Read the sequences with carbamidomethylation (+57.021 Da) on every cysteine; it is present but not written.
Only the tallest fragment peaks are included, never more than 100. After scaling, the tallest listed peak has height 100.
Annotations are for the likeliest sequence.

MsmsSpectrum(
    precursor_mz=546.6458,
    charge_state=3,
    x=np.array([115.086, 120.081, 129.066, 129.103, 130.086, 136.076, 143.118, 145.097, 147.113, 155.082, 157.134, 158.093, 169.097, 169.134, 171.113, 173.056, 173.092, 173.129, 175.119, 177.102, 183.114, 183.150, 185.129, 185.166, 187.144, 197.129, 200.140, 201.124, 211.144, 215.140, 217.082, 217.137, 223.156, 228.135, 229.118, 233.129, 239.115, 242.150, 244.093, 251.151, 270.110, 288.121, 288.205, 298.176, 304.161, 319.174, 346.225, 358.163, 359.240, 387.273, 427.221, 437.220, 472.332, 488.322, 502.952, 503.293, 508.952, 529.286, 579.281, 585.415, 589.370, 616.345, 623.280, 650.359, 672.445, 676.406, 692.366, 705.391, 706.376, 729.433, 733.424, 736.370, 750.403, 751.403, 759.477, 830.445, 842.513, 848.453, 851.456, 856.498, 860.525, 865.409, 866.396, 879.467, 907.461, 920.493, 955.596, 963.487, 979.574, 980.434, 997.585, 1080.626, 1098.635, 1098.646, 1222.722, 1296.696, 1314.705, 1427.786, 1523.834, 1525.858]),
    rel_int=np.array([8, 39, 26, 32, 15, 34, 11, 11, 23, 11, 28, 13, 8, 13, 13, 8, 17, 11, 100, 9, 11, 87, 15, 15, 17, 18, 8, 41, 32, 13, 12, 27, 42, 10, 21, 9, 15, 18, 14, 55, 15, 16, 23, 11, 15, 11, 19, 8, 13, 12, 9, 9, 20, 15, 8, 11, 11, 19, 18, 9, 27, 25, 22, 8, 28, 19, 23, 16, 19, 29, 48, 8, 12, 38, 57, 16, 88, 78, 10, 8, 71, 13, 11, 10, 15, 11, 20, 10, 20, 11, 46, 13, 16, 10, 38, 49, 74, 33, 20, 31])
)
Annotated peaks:
- y1+ +R, 175.119
- y2+ +L, 288.205
- y3+ +A, 359.240
- y4+ +I, 472.332
- y5+ +I, 585.415
- y6+ +S, 672.445
- y7+ +S, 759.477
- y8+ +T, 860.525
- y9+ +H, 997.585
- y10+ +T, 1098.635
- y12+ +SE, 1314.705
- y13+ +I, 1427.786
- y14+++ +P, 508.952
- b2+ +IP, 211.144
- b8+, 879.467
- y1-NH3+, 158.093
- y8-H2O+, 842.513
- y9-H2O+, 979.574
- y10-H2O+, 1080.626
- y12-H2O+, 1296.696
- y13-H2O++, 705.391
- a2+, 183.150
- internal PIS, 298.176
- internal PISE, 427.221
Top hit: IPISETHTSSIIALR - very strong
Elemental formula: C72H124N20O23 | Precursor mass error: +0.5 ppm | Share of listed intensity explained: 37% | Bond coverage: 13 of 14 | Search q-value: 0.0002 | Protein: Major membrane protein I (mmpI1, A0ABY3YTM6) | Protein positions: 402-416 | Protein's organism: Streptomyces rimosus | Observed mass: 1636.916 Da

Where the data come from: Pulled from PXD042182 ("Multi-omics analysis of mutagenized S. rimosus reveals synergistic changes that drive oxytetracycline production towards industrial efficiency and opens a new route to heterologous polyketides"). Sample from Streptomyces rimosus subsp. rimosus. Recorded for this sample: material: cells. The sample was digested using trypsin. The data come from Q Exactive HF. Note that fragments of known charge are reported as if singly charged.